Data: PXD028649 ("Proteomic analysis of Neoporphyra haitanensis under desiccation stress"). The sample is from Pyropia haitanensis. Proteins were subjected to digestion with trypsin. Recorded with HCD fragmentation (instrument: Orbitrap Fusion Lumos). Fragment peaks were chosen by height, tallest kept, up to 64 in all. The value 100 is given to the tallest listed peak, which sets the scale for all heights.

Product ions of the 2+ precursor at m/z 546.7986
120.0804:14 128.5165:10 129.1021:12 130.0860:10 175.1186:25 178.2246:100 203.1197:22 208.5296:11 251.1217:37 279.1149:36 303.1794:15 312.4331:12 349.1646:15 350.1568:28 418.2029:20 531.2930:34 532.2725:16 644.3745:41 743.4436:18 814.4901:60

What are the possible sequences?
1. FMAVILGEGR | 0.99

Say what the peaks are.
imm F at 120.0804, y1 at 175.1186, a2 at 251.1217, b2 at 279.1149, b3 at 350.1568, y4 at 418.2029, y5 at 531.2930, y6 at 644.3745, y7 at 743.4436, y8 at 814.4901

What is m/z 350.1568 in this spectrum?
m/z 350.1568 corresponds to b3, i.e. the first 3 residues (FMA), charge 1+.